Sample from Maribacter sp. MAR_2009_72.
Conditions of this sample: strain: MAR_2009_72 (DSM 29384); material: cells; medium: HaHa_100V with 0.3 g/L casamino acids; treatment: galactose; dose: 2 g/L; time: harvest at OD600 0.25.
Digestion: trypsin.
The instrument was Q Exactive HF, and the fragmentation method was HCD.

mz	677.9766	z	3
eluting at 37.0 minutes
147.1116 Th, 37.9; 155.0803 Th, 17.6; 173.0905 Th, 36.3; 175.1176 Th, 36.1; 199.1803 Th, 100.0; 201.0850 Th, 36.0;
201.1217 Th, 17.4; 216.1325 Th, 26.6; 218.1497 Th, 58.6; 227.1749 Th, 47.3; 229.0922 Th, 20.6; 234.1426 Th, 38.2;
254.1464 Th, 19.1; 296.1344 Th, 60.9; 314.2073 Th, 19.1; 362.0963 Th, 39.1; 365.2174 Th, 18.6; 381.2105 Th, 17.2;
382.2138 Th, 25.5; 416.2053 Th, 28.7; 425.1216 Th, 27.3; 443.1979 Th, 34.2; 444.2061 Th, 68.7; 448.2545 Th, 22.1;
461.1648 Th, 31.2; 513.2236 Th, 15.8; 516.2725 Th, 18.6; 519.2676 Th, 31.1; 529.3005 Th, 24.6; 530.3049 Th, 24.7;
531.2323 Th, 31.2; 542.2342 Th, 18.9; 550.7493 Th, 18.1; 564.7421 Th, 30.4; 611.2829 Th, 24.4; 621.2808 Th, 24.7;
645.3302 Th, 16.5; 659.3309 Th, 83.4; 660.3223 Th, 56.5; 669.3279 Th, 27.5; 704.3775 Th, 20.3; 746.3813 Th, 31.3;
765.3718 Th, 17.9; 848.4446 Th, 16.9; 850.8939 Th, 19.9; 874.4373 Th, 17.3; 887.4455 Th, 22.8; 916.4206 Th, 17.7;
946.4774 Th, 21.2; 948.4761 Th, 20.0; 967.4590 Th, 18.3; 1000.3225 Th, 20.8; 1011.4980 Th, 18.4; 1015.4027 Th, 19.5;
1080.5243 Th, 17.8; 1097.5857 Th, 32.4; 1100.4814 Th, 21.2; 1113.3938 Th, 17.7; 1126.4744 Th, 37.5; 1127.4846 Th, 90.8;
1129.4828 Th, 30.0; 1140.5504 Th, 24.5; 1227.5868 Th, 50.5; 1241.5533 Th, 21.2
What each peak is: y2+ 234.14; y1+ 147.11; a2+ 173.09; b2+ 201.09; y2-H2O+ 216.13; y16+++ 611.28; b9+ 1000.32; y6+ 704.38; y15++ 850.89; y16++ 916.42
Proposed peptide: AEMGDHDEDISKEDILSK
Confidence in the match: 0.90
Modifications: none; Molecular formula: C83H134N22O35S; Precursor mass error: -1.1 ppm; Explained intensity: 14%; Protein: Phosphoribosylaminoimidazole-succinocarboxamide synthase (purC, A0ABY0UHY3)
Apparently also in the isolation window: KSEYSIQLMEK [z=2] - y7+ 848.44; b9+ 1080.52; y9+ 1140.55; y10+ 1227.59